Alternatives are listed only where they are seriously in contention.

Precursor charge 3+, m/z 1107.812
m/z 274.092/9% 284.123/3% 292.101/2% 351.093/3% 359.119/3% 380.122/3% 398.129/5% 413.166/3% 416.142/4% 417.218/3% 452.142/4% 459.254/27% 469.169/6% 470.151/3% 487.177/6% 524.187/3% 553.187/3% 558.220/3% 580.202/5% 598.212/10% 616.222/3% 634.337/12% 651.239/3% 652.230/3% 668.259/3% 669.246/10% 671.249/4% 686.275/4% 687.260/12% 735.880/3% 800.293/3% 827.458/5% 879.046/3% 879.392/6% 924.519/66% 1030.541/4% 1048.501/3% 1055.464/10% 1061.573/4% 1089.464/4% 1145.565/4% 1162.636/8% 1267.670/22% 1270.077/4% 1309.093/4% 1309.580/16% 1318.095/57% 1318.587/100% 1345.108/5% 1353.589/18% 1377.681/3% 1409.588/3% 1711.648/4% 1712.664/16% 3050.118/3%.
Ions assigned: 459.254 y4; 827.458 y8; 924.519 y9 +P; 1061.573 y10 +H; 1162.636 y11 +T; 1318.095 y24 2+; 1353.589 y25 2+ +A; 487.177 b5; 616.222 b6 +Q[Deamidated]; 687.260 b7 +A; 1309.093 y24-H2O 2+; 1309.580 y24-NH3 2+; 1345.108 y25-NH3 2+; 1409.588 y26-NH3 2+; 469.169 b5-H2O; 470.151 b5-NH3; 598.212 b6-H2O; 669.246 b7-H2O; 284.123 internal PGE; 359.119 internal NN[Deamidated]Q[Deamidated]; 413.166 internal N[Deamidated]Q[Deamidated]AP; 416.142 internal EGNN[Deamidated]; 671.249 internal PGEEEE; 1318.587 y24 2+ 13C
Best candidate: AEGNN[Deamidated]Q[Deamidated]APGEEEEEEEEATNTHPPASLPSQK
Chance of being right: 55%
Also possible: AEGN[Deamidated]NQ[Deamidated]APGEEEEEEEEATNTHPPASLPSQK - 15%; AEGN[Deamidated]NQAPGEEEEEEEEATNTHPPASLPSQK via the M+1 peak - 10%

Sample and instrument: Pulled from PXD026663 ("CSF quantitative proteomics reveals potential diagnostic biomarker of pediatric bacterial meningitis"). Sample: Homo sapiens. The sample: material: cerebrospinal fluid. Enzyme used for proteolysis: trypsin. The experiment used Q Exactive as its mass spectrometer. Peaks come from MaxQuant's processed lists, in which most multiply charged fragments are given as 1+.